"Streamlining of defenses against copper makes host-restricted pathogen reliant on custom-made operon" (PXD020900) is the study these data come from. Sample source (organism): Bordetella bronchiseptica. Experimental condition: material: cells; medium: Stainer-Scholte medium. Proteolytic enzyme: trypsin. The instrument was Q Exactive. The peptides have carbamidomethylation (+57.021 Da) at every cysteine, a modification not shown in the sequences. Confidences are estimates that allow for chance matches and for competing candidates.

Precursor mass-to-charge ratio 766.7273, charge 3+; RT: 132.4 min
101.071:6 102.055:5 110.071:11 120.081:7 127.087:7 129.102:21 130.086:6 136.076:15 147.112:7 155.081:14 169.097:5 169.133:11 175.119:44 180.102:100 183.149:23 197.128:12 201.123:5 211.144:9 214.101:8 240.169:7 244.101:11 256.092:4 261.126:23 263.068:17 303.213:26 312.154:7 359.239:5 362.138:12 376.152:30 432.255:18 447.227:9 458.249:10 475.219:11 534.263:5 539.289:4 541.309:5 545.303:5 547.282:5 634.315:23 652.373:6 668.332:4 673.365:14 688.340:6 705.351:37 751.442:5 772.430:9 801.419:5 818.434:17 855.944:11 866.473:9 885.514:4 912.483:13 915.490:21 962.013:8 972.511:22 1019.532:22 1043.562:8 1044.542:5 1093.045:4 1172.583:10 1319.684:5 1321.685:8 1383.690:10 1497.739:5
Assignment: IM[+15.9949]DVLGRPIDEAGPIASDEKR (confidence 0.99)
Theoretical neutral mass: 2297.1685 Da; Precursor error: -3.7 ppm; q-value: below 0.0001; From protein: ATP synthase subunit beta (atpD, Q7WEM9); Position in protein: 93-113; Species: Bordetella bronchiseptica; Precursor neutral mass: 2297.160 Da
Assignments:
101.071 6 ?
102.055 5 Imm-E
110.071 11 ?
120.081 7 ?
127.087 7 int. GP-CO
129.102 21 ?
130.086 6 ?
136.076 15 ?
147.112 7 ?
155.081 14 int. GP
169.097 5 ?
169.133 11 ?
175.119 44 y1+
180.102 100 ?
183.149 23 int. PI-CO
197.128 12 b2-CH4SO+
201.123 5 ?
211.144 9 int. PI
214.101 8 ?
240.169 7 ?
244.101 11 ?
256.092 4 ?
261.126 23 b2+
263.068 17 int. M[+15.9949]D
303.213 26 y2+
312.154 7 b3-CH4SO+
359.239 5 ?
362.138 12 int. M[+15.9949]DV
376.152 30 b3+
432.255 18 y3+
447.227 9 a4+
458.249 10 y8++
475.219 11 b4+
534.263 5 ?
539.289 4 ?
541.309 5 ?
545.303 5 ?
547.282 5 y4+
634.315 23 y5+
652.373 6 ?
668.332 4 ?
673.365 14 ?
688.340 6 ?
705.351 37 y6+
751.442 5 ?
772.430 9 ?
801.419 5 b7+
818.434 17 y7+
855.944 11 y16++
866.473 9 ?
885.514 4 ?
912.483 13 y17++
915.490 21 y8+
962.013 8 y18++
972.511 22 y9+
1019.532 22 y19++
1043.562 8 ?
1044.542 5 ?
1093.045 4 y20++
1172.583 10 y11+
1319.684 5 b13-CH4SO+
1321.685 8 ?
1383.690 10 b13+
1497.739 5 y14+